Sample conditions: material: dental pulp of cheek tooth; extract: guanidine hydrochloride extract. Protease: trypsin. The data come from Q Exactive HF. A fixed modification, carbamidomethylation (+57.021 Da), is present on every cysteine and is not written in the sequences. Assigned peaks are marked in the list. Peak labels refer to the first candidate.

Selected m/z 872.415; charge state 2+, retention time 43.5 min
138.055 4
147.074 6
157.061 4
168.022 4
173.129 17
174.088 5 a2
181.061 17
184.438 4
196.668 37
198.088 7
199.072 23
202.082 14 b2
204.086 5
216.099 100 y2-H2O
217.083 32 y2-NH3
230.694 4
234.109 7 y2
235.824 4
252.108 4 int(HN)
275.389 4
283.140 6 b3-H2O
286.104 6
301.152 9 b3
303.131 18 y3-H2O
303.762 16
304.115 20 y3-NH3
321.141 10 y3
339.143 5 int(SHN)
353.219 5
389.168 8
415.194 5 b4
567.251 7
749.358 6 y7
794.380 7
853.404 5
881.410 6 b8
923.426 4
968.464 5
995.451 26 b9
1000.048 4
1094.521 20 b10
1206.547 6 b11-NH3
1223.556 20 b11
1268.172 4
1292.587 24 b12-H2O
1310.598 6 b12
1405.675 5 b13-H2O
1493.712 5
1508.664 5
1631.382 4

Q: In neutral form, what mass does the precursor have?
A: The expression (m/z − 1.00728) × 2 evaluates to 1742.815 Da.

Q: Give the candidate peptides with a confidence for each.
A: NSVNELSHNVESISQS - confident, 98%

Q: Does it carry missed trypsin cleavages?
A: Count: 0.

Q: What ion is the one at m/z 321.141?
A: It is y3 at m/z 321.141: the last 3 residues (SQS), charge 1+.